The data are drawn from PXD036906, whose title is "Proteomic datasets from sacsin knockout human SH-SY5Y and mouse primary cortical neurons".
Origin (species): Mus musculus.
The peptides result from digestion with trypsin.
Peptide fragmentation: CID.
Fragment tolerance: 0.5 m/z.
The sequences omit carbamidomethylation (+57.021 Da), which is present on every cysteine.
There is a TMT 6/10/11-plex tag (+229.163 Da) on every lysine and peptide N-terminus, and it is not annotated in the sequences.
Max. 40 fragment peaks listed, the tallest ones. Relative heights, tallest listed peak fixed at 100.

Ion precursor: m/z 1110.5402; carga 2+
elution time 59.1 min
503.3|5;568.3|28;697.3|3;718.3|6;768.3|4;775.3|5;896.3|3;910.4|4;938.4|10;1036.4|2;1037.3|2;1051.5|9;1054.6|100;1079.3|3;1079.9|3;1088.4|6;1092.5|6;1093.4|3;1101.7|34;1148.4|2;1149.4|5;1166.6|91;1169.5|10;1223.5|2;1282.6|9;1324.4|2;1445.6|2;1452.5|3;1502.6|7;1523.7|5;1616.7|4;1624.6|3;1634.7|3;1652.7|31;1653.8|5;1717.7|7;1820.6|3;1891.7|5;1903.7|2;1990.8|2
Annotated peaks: y6 at 568.3, y7 at 697.3, y8 at 768.3, y9 at 896.3, y11 at 1054.6, y12 at 1169.5, y13 at 1282.6, y14 at 1445.6, y15 at 1502.6, y16 at 1616.7, y17 at 1717.7, y19 at 1903.7, b3 at 503.3, b5 at 718.3, b6 at 775.3, b7 at 938.4, b8 at 1051.5, b9 at 1166.6, b10 at 1223.5, b12 at 1452.5, b13 at 1523.7, b14 at 1652.7, b17 at 1891.7, y11-H2O at 1036.4, b9-H2O at 1148.4, b9-NH3 at 1149.4, b14-H2O at 1634.7, a7 at 910.4, precursor-H2O++ at 1101.7, b14 M+1 at 1653.8
What it could be: {"SGETNGYLDGTQAEPAAGPR": "confident, 99%"}
Modifications: only the fixed ones | Chemical formula: C90[13C]4H147N26[15N]O35 | Theoretical neutral mass: 2219.0657 Da | Error: +0.0 ppm | Share of listed intensity explained: 93% | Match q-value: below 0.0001 | Protein: Neutral amino acid transporter A (Slc1a4, O35874) | Organism: Mus musculus | Measured neutral mass: 2219.066 Da